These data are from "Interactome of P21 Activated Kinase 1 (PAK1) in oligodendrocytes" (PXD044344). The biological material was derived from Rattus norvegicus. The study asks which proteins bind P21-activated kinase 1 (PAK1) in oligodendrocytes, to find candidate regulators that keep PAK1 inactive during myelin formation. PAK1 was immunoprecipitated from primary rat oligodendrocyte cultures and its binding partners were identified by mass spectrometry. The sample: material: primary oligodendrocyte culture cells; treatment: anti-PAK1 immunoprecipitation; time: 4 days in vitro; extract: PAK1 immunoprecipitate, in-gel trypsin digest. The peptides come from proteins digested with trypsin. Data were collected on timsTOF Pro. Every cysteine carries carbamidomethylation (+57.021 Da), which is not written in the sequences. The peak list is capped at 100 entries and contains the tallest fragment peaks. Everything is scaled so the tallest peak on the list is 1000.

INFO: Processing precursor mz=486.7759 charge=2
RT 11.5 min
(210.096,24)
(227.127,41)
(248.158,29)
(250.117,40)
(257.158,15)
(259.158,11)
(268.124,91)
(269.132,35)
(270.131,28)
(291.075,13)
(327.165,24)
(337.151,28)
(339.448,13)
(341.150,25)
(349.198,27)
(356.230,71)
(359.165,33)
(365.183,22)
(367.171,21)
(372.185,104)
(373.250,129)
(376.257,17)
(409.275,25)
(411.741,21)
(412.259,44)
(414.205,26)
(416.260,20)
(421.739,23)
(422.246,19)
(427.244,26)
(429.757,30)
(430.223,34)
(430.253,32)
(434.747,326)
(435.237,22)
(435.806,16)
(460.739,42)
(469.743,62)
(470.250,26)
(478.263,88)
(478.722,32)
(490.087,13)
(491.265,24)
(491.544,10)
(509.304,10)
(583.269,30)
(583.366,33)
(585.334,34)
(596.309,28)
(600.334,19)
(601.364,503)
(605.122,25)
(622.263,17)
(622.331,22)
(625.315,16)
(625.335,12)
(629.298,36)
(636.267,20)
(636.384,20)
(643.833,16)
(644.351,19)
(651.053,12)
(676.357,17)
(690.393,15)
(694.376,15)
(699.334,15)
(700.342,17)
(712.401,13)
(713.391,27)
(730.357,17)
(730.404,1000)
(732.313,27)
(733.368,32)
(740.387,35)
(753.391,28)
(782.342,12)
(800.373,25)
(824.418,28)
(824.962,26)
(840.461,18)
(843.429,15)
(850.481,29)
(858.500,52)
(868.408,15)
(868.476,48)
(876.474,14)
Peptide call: NKELDVVR 80%; something else 20%
Measured neutral mass: 971.537 Da
Assigned peaks: {"373.25": "y3", "601.36": "y5", "730.40": "y6", "858.50": "y7", "429.76": "y7²⁺", "372.19": "b3", "257.16": "y2-NH3", "356.23": "y3-NH3", "712.40": "y6-H2O", "583.27": "b5-NH3", "478.26": "parent-NH3²⁺"}